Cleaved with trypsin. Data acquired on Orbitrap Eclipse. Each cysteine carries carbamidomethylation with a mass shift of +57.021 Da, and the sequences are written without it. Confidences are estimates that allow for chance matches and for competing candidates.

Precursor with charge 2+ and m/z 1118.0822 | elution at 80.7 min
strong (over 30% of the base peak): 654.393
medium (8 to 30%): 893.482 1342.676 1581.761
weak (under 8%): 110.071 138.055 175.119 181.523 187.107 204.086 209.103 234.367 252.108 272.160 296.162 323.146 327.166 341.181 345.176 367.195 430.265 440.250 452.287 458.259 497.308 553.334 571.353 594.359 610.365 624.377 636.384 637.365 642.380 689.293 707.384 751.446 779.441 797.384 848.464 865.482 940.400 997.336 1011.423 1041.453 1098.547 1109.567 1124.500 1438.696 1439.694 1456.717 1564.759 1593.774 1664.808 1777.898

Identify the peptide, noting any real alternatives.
{"SVTGLLAHNPFQNSDPPTALR": "almost certain, 99%"}

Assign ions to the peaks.
175.12 y1, 654.39 y6, 1098.55 y10, 1342.68 y12, 1456.72 y13, 1593.77 y14, 797.38 y14(2+), 1664.81 y15, 1777.90 y16, 187.11 b2, 345.18 b4, 458.26 b5, 642.38 b7, 779.44 b8, 893.48 b9, 1581.76 b15, 636.38 y6-18, 637.37 y6-17, 1438.70 y13-18, 1439.69 y13-17, 327.17 b4-18, 440.25 b5-18, 553.33 b6-18, 624.38 b7-18, 430.27 a5, 751.45 a8, 865.48 a9, 1109.57 prec-17(2+), 209.10 int AH, 252.11 int HN, 272.16 int TGL, 296.16 int PPT, 323.15 int AHN, 367.20 int PPTA, 110.07 H immonium

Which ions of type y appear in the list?
y1, y6, y10, y12, y13, y14, y15 and y16.

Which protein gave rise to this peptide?
Rhoptry protein ROP14 (ROP14, A0A125YXB1), residues 727 to 747.

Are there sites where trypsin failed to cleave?
Missed sites: 0.

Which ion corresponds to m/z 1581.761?
The peak at m/z 1581.761 is the ion b15, which here means the first 15 residues (SVTGLLAHNPFQNSD), charge 1+.